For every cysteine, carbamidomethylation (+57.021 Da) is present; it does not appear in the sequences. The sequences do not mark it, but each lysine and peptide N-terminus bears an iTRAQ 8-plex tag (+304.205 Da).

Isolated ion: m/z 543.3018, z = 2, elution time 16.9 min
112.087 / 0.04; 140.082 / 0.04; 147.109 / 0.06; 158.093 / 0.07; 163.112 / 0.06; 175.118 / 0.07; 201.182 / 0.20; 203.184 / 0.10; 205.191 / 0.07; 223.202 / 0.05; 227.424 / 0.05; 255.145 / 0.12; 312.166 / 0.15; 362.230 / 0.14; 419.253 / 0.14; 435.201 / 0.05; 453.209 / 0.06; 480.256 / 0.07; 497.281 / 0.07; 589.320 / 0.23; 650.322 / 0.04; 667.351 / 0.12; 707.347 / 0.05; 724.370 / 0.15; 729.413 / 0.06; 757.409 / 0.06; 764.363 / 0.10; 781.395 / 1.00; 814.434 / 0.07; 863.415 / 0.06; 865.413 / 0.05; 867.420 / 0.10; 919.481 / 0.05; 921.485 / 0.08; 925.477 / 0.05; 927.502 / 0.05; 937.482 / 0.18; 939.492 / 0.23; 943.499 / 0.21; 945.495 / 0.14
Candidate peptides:
* GGP(ox)GPAGPR, 0.75
* anything else, 0.25
Fragment annotation: 175.118 [y1]; 497.281 [y5]; 667.351 [y7]; 724.370 [y8]; 362.230 [b1]; 419.253 [b2]; 589.320 [b4]; 757.409 [b6]; 814.434 [b7]; 158.093 [y1-NH3]; 255.145 [y2-NH3]; 312.166 [y3-NH3]; 480.256 [y5-NH3]; 650.322 [y7-NH3]; 707.347 [y8-NH3]; 729.413 [a6]; 112.087 [Imm-R-NH3]

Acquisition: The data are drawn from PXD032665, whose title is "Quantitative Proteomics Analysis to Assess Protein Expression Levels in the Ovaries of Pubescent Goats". This sample is of Capra hircus origin. Sample conditions: strain: Anhui white goat; material: ovary; itraq mix: prepubertal and pubertal ovaries. Peptides were generated by digestion with trypsin. Source instrument: Q Exactive HF.